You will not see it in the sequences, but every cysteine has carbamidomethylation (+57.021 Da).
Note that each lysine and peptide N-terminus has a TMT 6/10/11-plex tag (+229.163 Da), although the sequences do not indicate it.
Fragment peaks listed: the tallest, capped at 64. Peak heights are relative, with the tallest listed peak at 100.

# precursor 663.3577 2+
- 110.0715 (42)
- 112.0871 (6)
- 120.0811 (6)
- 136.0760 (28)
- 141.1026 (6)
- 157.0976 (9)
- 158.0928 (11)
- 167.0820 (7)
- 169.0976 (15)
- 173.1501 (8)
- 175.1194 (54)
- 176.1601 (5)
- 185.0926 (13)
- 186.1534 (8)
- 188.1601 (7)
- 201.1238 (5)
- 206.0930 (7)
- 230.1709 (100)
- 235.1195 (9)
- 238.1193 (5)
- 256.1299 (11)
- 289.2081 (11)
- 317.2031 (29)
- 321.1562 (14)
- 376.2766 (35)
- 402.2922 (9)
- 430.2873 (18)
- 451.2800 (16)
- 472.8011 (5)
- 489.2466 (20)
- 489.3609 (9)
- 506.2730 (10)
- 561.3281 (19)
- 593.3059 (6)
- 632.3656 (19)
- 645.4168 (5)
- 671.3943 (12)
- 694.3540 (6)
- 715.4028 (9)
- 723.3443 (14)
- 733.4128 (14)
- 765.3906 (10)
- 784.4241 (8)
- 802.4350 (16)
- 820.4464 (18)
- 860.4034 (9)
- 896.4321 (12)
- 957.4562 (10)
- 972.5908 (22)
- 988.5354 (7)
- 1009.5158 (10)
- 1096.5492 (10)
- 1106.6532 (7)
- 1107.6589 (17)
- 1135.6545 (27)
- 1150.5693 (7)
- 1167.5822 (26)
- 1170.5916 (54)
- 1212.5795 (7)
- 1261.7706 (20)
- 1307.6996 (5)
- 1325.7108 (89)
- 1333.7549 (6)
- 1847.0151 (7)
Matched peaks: 230.17 [whole tag], 1325.71 [parent], 175.12 [y1], 317.20 [b1], 136.08 [imm Y], 489.25 [y4-NH3], 632.37 [b4], 561.33 [b3], 430.29 [b2], 820.45 [b6], 802.44 [b6-H2O], 321.16 [y2-NH3], 733.41 [b5], 896.43 [y8], 158.09 [y1-NH3], 289.21 [a1], 256.13 [SPA internal], 1009.52 [y9], 765.39 [y7], 506.27 [y4], 402.29 [a2], 715.40 [b5-H2O], 988.54 [b8], 112.09 [imm R-NH3], 694.35 [y6], 593.31 [y5], 238.12 [SPA-H2O internal]
Possible identities: {"SLMATSPAYR": "99%"}
Molecular formula: C55[13C]4H97N14[15N]O17S
Monoisotopic mass: 1324.7012 Da
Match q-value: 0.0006
Protein match: Zinc finger protein 608 (ZNF608, Q9ULD9)
Protein positions: 1093-1102
Observed mass: 1324.701 Da

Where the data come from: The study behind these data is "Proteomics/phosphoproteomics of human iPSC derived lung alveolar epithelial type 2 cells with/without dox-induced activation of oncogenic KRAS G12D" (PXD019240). The analysed material came from Homo sapiens. Tryptic digestion, TMT 10-plex labelling of eight samples, pooling, basic reversed-phase HPLC into 12 fractions; each fraction analysed directly for proteome and after phosphopeptide enrichment; HCD on Q Exactive HF-X; MaxQuant/Andromeda peak lists. The sample: strain: iPSC line with NKX2-1 GFP and SFTPC tdTomato reporters; material: iPSC-derived alveolar epithelial type 2 cells; genotype: doxycycline-inducible KRAS G12D in AAVS1; extract: whole proteome; tmt mix: doxycycline vs vehicle. The peptides come from proteins digested with trypsin. Data acquired on Q Exactive HF-X. Charge deconvolution was applied to those fragments whose charge was readable.